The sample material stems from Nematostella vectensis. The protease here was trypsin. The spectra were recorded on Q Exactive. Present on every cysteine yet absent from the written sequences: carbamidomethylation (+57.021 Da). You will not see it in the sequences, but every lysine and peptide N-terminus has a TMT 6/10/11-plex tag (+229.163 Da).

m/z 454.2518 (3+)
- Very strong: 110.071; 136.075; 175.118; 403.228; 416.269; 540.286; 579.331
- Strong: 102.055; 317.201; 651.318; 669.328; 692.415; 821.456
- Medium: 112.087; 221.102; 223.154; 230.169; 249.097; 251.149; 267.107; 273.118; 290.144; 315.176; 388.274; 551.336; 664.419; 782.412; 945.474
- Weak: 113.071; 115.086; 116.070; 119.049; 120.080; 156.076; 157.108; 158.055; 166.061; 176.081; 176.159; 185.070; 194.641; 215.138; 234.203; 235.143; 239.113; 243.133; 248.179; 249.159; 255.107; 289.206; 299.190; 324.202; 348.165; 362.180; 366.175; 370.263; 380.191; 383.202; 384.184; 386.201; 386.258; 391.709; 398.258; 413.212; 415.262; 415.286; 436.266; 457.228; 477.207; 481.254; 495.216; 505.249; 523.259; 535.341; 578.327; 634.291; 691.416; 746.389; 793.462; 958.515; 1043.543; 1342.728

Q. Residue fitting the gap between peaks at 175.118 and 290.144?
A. The difference is 115.026, which corresponds to aspartate (D), residue mass 115.027.

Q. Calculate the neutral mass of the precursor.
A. The neutral mass is 1359.734 Da, from (m/z − 1.00728) × 3.

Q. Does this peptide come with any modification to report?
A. No modification to report.

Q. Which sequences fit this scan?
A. SVYLEHLDR, probability 99%

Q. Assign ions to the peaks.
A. {"imm(E)": 102.055, "imm(H)": 110.071, "imm(R-NH3)": 112.087, "imm(Y)": 136.075, "y1-H2O": 157.108, "y1": 175.118, "internal LE-CO": 215.138, "internal HL-CO": 223.154, "cleaved tag": 230.169, "internal EH-CO": 239.113, "internal LE": 243.133, "internal EH-H2O": 249.097, "internal HL": 251.149, "internal EH": 267.107, "y2-NH3": 273.118, "a1": 289.206, "y2": 290.144, "b1": 317.201, "internal LEH-H2O": 362.180, "internal HLD": 366.175, "internal LEH": 380.191, "y3-NH3": 386.201, "a2": 388.274, "y6(2+)": 391.709, "b2-H2O": 398.258, "y3": 403.228, "b2": 416.269, "internal EHLD": 495.216, "y4-NH3": 523.259, "y4": 540.286, "a3": 551.336, "b3": 579.331, "y5-H2O": 651.318, "a4": 664.419, "y5": 669.328, "b4": 692.415, "y6": 782.412, "a5": 793.462, "b5": 821.456, "y7": 945.474, "b6": 958.515}

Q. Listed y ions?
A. y1, y2, y3, y4, y5, y6 and y7.

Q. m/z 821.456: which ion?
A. m/z: 821.456 | Ion: b5 | Description: the first 5 residues (SVYLE), charge 1+